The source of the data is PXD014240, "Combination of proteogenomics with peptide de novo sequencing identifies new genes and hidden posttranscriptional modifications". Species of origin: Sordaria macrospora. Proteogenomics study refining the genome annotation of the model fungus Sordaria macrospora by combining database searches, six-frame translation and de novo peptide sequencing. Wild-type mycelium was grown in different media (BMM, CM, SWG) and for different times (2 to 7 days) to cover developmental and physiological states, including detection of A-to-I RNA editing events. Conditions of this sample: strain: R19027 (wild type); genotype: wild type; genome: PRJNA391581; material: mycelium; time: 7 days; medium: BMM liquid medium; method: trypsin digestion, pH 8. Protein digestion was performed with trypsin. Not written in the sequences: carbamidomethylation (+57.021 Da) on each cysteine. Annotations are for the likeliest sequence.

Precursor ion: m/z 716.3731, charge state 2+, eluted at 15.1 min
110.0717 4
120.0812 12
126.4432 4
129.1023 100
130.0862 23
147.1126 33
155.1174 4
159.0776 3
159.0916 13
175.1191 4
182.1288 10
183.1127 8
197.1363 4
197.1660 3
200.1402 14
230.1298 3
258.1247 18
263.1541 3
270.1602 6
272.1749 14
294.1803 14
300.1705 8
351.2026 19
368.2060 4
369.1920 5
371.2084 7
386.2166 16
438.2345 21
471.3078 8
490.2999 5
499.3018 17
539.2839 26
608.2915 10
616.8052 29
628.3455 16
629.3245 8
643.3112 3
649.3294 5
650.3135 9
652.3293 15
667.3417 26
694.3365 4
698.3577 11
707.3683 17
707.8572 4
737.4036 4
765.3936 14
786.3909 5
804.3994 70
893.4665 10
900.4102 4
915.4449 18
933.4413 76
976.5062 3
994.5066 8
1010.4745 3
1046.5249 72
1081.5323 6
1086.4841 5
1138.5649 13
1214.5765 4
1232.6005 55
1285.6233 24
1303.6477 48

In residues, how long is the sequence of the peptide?
Residue count: 12.

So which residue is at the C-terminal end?
K, that is, lysine.

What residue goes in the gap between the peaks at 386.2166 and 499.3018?
The step is 113.0852; leucine or isoleucine (L/I) has residue mass 113.0841 and matches it.

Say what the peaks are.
[(110.07, "imm. H"), (120.08, "imm. F"), (129.10, "y1-H2O"), (130.09, "y1-NH3"), (147.11, "y1"), (159.09, "imm. W"), (182.13, "b2-H2O"), (183.11, "b2-NH3"), (200.14, "b2"), (230.13, "internal AW-CO"), (258.12, "internal AW"), (272.17, "internal WL-CO"), (294.18, "y2"), (300.17, "internal WL"), (351.20, "y3"), (368.21, "b3-H2O"), (369.19, "b3-NH3"), (371.21, "internal AWL"), (386.22, "b3"), (438.23, "y4"), (471.31, "a4"), (499.30, "b4"), (539.28, "y5"), (608.29, "y10-NH3^2+"), (616.81, "y10^2+"), (628.35, "b5"), (643.31, "b11^2+"), (649.33, "y6-H2O"), (650.31, "y6-NH3"), (652.33, "y11^2+"), (667.34, "y6"), (707.37, "prec-H2O^2+"), (707.86, "prec-NH3^2+"), (737.40, "a6"), (765.39, "b6"), (786.39, "y7-H2O"), (804.40, "y7"), (893.47, "b7"), (915.44, "y8-H2O"), (933.44, "y8"), (976.51, "b8-H2O"), (994.51, "b8"), (1046.52, "y9"), (1081.53, "b9"), (1138.56, "b10"), (1214.58, "y10-H2O"), (1232.60, "y10"), (1285.62, "b11"), (1303.65, "y11")]

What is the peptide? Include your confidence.
KAWLEHQTSGFK
Certainty: 0.99
Alternatives: -

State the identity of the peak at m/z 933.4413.
m/z 933.4413, ion y8, the last 8 residues (EHQTSGFK), charge 1+.

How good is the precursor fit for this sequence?
The deviation from the calculated m/z of 716.3726 is +0.7 ppm.

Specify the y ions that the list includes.
y1, y2, y3, y4, y5, y6, y7, y8, y9, y10 and y11.